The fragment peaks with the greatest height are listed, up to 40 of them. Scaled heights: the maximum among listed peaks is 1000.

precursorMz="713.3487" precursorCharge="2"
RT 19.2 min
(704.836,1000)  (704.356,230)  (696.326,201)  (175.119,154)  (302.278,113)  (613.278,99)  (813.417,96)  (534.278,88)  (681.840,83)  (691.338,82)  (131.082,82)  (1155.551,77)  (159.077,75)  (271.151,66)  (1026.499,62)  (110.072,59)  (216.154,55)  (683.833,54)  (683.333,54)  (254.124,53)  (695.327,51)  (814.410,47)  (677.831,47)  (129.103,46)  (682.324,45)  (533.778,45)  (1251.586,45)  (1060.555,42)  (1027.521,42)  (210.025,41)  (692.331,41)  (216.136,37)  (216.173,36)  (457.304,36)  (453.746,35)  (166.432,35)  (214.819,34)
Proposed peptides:
1) NREGKVETC(+71.04)YR, probability 40%
Fragment assignments:
y1 175.119
y4 613.278
y8 1026.499
y9 1155.551
b2 271.151
b7 813.417
b10 1251.586
b2-NH3 254.124
precursor-NH3 2+ 704.836

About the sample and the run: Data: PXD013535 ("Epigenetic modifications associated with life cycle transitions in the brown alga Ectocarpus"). Source species: Ectocarpus siliculosus. Experimental condition: strain: Ec32; material: histones from isolated nuclei; extract: acid-extracted histones, SDS-PAGE gel band, protease digest. Enzymatic digestion was performed using trypsin. The fragmentation method was HCD, and the measurements were made on Q Exactive HF-X.